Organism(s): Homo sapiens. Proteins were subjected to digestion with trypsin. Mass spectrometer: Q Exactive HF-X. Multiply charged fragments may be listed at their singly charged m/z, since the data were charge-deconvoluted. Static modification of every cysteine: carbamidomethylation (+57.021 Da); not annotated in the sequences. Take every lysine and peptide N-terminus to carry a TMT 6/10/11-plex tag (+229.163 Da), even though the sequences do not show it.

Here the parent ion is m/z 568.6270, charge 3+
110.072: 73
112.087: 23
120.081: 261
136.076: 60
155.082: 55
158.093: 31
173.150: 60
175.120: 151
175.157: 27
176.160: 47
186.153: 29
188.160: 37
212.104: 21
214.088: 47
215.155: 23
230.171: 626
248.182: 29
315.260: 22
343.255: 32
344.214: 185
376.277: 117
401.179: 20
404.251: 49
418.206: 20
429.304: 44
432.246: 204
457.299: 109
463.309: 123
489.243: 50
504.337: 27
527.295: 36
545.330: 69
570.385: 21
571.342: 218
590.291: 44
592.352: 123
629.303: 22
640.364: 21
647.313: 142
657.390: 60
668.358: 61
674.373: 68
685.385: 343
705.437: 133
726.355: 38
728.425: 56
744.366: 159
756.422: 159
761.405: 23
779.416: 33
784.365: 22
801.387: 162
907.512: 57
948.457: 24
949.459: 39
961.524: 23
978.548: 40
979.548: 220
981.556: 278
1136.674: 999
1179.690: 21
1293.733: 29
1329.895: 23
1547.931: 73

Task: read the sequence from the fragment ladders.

Precursor: m/z 568.6270; charge: 3+; neutral mass: 1702.859 Da.

y series (read from the C-terminus; start 19.018, water plus a proton):
y1 175.120: +156.102 = R
y3 418.206: +243.086 = a gap that fits D + Q, or E + N, or G + W (order open)
y4 489.243: +71.037 = A
y5 590.291: +101.048 = T
y6 647.313: +57.022 = G
y7 744.366: +97.053 = P
y8 801.387: +57.021 = G
y9 948.457: +147.070 = F
Delta (MH+ - last y): 755.41 = unidentified residues

b series (read from the N-terminus; start 1.007, a proton):
b1 344.214: +343.207 = N with the terminal +229.16
b2 457.299: +113.085 = L/I
b3 571.342: +114.043 = N
b4 685.385: +114.043 = N
b5 756.422: +71.037 = A

These steps get as far as NLNNAFGPGTA[gap 243.086]R, leaving the gaps open. Any L could be I.

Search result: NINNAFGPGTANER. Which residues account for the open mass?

Gap 243.086 -> NE (243.086)
Total: 1702.859 Da calculated, 1702.859 Da from the precursor.

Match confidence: 99%
Peak assignments: 112.087 [Imm-R-17], 120.081 [Imm-F], 158.093 [y1-17], 175.120 [y1], 212.104 [internal GPG], 230.171 [tag ion], 344.214 [b1], 401.179 [y3-17], 418.206 [y3], 429.304 [a2], 457.299 [b2], 489.243 [y4], 571.342 [b3], 590.291 [y5], 629.303 [y6-18], 647.313 [y6], 657.390 [a4], 668.358 [b4-17], 685.385 [b4], 726.355 [y7-18], 728.425 [a5], 744.366 [y7], 756.422 [b5], 784.365 [y8-17], 801.387 [y8], 948.457 [y9]